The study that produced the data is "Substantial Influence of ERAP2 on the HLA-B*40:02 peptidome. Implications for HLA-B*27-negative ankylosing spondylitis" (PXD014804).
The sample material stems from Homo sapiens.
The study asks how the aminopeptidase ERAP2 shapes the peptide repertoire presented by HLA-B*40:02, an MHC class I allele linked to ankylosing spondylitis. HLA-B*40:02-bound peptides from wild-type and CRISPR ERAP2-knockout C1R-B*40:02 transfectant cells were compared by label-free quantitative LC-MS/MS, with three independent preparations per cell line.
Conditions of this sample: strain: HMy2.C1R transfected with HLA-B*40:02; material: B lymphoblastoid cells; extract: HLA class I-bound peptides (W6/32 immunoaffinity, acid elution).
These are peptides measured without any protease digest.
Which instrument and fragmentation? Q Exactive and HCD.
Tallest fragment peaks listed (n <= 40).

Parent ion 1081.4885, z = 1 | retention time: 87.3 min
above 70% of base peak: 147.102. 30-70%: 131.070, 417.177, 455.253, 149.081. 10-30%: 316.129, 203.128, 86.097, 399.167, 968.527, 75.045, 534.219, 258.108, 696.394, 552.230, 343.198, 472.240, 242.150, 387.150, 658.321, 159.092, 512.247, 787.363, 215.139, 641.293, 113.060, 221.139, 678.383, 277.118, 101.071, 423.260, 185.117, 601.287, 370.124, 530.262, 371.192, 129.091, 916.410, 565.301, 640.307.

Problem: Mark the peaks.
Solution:
552.230  y4+
316.129  b2+ +WE
417.177  b3+ +T
530.262  b4+ +L
658.321  b5+ +Q
787.363  b6+ +E
916.410  b7+ +E
277.118  y2-H2O+
534.219  y4-H2O+
512.247  b4-H2O+
640.307  b5-H2O+
641.293  b5-NH3+
343.198  internal TLQ
371.192  internal LQE
387.150  internal QEE
472.240  internal ETLQ
86.097  Imm-L/I
101.071  Imm-Q
159.092  Imm-W

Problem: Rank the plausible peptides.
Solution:
1) WETLQEEF (confidence 99%)

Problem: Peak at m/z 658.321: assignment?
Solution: m/z 658.321, ion b5+, the first 5 residues (WETLQ), charge 1+.

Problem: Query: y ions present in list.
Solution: y4.